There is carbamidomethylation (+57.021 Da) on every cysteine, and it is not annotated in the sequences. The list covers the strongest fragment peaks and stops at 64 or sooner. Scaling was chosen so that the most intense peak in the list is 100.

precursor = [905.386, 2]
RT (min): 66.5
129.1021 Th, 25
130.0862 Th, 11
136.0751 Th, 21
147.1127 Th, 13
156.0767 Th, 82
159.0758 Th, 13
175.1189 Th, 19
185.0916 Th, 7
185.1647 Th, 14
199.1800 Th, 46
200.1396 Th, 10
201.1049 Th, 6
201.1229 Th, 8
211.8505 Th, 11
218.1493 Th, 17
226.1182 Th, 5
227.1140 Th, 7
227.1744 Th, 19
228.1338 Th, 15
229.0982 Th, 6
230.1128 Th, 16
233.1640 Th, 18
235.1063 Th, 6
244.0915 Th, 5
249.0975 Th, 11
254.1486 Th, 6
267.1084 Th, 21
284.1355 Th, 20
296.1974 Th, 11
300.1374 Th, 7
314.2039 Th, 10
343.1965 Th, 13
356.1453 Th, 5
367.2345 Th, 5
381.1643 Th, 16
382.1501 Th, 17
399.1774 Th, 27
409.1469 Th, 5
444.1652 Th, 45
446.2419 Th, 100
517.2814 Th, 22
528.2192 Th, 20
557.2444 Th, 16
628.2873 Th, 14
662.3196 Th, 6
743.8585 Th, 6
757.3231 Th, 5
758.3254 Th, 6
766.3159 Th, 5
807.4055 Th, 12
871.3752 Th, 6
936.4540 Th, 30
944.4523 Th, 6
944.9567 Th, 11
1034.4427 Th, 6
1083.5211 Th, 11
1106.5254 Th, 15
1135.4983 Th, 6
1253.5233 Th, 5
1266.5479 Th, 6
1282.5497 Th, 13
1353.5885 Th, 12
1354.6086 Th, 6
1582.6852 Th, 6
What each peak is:
156.0767  y1+
227.1140  y2+
284.1355  y3+
444.1652  y4+
557.2444  y5+
628.2873  y6+
757.3231  y7+
871.3752  y8+
1034.4427  y9+
1282.5497  y11+
399.1774  b3+
528.2192  b4+
1253.5233  b10+
766.3159  y13-NH3++
381.1643  b3-H2O+
382.1501  b3-NH3+
758.3254  b6-H2O+
136.0751  imm(Y)
Candidate: FNHEFTYNEAICGAH
Confidence: 99%
Modified residues: only the fixed ones
Calculated monoisotopic mass: 1808.7577 Da
Matched intensity: 34%
Bonds covered: 11 of 14
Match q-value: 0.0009
Termini: one end was not made by the enzyme

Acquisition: Experimental condition: organism: human gut metagenome; material: feces. The digesting enzyme was trypsin. The instrument used was Q Exactive HF.